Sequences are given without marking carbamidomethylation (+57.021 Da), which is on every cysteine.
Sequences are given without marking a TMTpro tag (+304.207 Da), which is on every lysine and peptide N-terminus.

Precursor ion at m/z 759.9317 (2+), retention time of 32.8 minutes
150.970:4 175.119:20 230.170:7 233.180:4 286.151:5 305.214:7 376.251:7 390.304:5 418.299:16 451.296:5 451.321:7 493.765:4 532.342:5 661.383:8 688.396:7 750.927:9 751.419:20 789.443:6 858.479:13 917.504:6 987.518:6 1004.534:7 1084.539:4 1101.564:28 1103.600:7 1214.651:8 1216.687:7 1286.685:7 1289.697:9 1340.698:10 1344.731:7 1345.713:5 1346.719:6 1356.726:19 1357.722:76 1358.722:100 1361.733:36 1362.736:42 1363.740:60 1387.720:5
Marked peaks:
175.119	y1 +R
858.479	y7
987.518	y8 +E
1101.564	y9 +N
418.299	b1 +L
532.342	b2 +N
661.383	b3 +E
789.443	b4 +Q
917.504	b5 +Q
1004.534	b6 +S
1103.600	b7 +V
1216.687	b8 +L
286.151	y2-NH3
1084.539	y9-NH3
390.304	a1
750.927	parent-H2O 2+
751.419	parent-NH3 2+
305.214	intact tag
Putative peptide: LNEQQSVLQR (0.99)
Molecular formula: C58[13C]7H112N18[15N]2O21; Calculated mass: 1517.8486 Da; Share of listed intensity explained: 29%; Backbone bonds with an ion: 9 of 9; Protein match: Structural maintenance of chromosomes protein 1A (Smc1a, Q9CU62); Organism: Mus musculus; Neutral mass: 1517.849 Da

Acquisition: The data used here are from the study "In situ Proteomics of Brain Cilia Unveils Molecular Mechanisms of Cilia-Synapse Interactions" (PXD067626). Material from Mus musculus was analysed. Experimental condition: extract: streptavidin-enriched biotinylated proteins; fraction: fraction 5. Digestion enzyme: trypsin. Fragmentation = HCD.